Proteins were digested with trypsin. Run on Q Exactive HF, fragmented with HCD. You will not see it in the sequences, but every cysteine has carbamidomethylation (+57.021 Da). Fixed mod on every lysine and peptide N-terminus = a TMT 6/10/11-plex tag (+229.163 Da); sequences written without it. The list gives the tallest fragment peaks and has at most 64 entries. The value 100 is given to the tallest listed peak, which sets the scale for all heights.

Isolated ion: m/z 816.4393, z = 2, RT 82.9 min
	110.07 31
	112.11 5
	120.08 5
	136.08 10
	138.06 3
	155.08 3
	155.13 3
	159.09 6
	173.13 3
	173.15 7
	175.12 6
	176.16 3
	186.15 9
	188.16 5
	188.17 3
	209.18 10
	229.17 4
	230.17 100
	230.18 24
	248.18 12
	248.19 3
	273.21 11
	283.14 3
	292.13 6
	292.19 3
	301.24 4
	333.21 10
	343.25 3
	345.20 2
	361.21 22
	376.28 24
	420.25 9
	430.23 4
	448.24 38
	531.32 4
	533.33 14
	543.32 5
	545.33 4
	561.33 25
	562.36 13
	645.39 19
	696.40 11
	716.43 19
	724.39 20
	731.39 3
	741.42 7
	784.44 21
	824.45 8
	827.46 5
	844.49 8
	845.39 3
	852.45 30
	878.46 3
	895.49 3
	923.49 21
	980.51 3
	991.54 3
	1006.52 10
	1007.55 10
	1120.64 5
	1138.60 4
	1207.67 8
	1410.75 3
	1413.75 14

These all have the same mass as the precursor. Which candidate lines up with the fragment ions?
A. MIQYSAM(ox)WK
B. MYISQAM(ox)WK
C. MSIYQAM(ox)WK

C fits best.

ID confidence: 99%
Peaks accounted for: 376.28: y_1 | 562.36: y_2 | 361.21: b_1 | 448.24: b_2 | 561.33: b_3 | 724.39: b_4 | 852.45: b_5 | 923.49: b_6 | 545.33: y_2-NH3 | 645.39: y_3-CH4SO | 716.43: y_4-CH4SO | 844.49: y_5-CH4SO | 1007.55: y_6-CH4SO | 1120.64: y_7-CH4SO | 1207.67: y_8-CH4SO | 430.23: b_2-H2O | 543.32: b_3-H2O | 1006.52: b_7-CH4SO | 333.21: a_1 | 420.25: a_2 | 533.33: a_3 | 696.40: a_4 | 824.45: a_5 | 895.49: a_6 | 784.44: precursor-CH4SO^2+ | 136.08: imm. Y | 159.09: imm. W | 230.17: intact tag